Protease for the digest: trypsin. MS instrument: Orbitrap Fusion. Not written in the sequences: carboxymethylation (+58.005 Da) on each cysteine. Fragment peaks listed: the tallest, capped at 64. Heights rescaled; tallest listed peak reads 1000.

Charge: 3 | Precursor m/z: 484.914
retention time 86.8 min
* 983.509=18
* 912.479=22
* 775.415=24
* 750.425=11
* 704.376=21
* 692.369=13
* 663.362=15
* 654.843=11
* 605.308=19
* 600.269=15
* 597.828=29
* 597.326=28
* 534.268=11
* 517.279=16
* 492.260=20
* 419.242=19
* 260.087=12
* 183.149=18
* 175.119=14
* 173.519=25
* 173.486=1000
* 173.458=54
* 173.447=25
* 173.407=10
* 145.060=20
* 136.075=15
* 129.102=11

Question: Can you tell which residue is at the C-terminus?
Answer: Arginine [R].

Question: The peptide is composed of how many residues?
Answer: 14 residues.

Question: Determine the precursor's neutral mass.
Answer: That works out to 1451.720 Da: (m/z − 1.00728) × 3.

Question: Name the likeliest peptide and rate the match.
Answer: SGDPIAHAVADMLR (confident, 99%)

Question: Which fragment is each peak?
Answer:
| m/z | ion |
|---|---|
| 145.060 | b2 |
| 175.119 | y1 |
| 260.087 | b3 |
| 419.242 | y3 |
| 492.260 | y9^2+ |
| 534.268 | y4 |
| 597.326 | y11^2+ |
| 597.828 | y11^2+ iso1 |
| 605.308 | y5 |
| 654.843 | y12^2+ |
| 704.376 | y6 |
| 775.415 | y7 |
| 912.479 | y8 |
| 983.509 | y9 |